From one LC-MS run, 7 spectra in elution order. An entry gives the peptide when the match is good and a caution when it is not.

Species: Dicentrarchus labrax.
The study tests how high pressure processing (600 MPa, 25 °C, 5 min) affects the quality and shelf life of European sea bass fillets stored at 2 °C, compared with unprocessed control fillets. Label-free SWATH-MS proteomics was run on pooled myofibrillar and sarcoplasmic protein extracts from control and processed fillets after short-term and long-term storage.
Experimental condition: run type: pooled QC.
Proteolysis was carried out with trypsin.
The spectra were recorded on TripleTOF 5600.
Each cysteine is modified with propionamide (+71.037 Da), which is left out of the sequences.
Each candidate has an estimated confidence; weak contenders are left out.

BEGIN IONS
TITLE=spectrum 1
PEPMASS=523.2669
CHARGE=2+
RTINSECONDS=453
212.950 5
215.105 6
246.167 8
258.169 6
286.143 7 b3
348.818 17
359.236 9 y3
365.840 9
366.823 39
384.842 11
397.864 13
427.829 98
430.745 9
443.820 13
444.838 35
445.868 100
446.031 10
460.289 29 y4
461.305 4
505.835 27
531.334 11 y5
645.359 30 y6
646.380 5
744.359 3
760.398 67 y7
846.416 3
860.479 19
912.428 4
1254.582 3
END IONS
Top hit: ADVDNATLAR
Conf.: confident
Explained intensity: 25% | Observed mass: 1044.519 Da

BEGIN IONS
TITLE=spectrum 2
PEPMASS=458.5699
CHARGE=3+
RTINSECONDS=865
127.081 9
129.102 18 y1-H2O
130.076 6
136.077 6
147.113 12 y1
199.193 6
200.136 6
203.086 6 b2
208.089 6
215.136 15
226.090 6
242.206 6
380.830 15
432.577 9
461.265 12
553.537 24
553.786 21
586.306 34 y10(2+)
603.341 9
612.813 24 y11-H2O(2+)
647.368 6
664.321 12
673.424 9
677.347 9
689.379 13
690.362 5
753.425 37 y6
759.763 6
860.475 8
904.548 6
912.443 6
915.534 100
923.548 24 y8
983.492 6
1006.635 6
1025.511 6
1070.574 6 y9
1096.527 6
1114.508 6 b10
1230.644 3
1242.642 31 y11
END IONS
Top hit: MATM[+15.9949]GIHNEILK
Conf.: confident
Explained intensity: 35% | Observed mass: 1372.688 Da

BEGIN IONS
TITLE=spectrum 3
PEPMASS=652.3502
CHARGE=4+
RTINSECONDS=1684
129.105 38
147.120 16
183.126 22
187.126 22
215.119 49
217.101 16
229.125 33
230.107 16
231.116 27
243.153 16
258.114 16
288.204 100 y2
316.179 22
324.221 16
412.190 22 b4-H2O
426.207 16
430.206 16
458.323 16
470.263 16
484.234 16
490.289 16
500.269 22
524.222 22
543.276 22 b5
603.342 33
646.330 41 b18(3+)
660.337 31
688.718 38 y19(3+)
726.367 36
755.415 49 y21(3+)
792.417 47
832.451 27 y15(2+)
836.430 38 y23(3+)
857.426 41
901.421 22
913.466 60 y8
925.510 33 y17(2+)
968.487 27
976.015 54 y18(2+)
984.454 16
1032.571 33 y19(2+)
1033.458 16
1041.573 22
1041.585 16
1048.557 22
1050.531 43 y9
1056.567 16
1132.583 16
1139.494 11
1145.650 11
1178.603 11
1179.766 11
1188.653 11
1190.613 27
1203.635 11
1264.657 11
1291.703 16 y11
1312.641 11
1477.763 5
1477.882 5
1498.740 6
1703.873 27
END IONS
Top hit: VDQSILTGESVSVIKHNEAVPDLR
Conf.: fairly confident
Explained intensity: 37% | Observed mass: 2605.372 Da

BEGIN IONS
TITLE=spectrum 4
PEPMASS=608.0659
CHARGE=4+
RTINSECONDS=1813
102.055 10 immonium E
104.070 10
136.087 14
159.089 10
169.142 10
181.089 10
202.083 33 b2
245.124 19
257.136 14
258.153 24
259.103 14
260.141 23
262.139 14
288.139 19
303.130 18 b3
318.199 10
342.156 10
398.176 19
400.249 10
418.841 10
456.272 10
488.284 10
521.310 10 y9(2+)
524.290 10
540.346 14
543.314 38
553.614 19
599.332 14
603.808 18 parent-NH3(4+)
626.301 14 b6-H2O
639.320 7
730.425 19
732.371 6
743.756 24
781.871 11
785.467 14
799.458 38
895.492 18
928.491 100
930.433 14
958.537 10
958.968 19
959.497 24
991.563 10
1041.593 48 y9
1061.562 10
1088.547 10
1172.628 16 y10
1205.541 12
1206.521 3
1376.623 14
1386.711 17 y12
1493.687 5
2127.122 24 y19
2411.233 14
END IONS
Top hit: SNTPIMVDGKDVMPDVNKVLEK
Conf.: tentative
Observed mass: 2428.234 Da

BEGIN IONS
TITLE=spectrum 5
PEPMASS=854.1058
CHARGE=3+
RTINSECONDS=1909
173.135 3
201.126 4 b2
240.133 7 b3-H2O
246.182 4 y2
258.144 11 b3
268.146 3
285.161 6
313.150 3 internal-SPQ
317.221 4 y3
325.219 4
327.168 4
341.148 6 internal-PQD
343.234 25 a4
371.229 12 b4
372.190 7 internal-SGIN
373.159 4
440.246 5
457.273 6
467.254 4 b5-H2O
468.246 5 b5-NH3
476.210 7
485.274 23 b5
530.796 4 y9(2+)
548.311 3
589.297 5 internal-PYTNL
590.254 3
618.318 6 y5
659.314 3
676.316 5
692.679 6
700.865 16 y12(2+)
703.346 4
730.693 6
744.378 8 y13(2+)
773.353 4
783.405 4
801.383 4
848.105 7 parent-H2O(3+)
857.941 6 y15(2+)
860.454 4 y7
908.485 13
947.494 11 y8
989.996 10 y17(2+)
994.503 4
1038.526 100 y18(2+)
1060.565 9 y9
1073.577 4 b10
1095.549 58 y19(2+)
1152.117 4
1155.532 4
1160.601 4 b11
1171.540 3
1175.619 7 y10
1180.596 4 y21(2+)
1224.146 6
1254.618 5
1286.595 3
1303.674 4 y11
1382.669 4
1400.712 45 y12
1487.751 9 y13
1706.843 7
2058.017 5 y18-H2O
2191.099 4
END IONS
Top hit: LSGINPYTNLSPQDISNKWDAVK
Conf.: confident
Explained intensity: 76% | Observed mass: 2559.296 Da

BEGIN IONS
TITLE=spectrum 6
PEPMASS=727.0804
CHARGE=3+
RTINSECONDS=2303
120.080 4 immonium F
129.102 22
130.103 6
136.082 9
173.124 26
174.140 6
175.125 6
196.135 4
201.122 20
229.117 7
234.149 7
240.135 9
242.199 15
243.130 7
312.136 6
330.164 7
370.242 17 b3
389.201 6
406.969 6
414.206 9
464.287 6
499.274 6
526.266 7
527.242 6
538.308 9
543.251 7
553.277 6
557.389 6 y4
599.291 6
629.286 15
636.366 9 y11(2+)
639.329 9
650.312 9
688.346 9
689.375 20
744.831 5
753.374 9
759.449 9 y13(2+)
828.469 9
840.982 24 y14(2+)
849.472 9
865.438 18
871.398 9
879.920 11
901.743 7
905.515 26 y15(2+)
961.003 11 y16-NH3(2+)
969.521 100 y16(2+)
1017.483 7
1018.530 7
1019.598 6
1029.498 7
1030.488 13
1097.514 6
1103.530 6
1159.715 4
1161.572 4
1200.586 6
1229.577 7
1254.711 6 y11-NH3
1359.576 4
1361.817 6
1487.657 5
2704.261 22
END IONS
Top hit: LKQEYFVVSATLQDIIRR
Conf.: fairly confident
Explained intensity: 31% | Observed mass: 2178.219 Da

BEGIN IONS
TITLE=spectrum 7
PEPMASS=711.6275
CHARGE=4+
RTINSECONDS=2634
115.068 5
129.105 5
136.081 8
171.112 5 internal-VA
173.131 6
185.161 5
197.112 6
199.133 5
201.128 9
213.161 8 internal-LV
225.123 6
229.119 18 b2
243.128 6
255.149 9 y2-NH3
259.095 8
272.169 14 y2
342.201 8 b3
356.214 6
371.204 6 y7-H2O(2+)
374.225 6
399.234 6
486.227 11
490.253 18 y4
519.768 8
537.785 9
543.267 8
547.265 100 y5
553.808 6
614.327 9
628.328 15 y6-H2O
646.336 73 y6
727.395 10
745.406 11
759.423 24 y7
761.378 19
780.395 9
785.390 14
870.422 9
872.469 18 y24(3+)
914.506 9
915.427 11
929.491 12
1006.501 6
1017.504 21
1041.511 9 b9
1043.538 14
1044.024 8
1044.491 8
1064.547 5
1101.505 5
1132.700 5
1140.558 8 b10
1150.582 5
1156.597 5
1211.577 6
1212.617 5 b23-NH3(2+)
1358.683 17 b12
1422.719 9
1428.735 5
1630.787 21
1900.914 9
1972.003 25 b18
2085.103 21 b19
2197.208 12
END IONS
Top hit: DIIPTDKEEVAFKDLDAAILVGSMPR
Conf.: fairly confident
Explained intensity: 51% | Observed mass: 2842.481 Da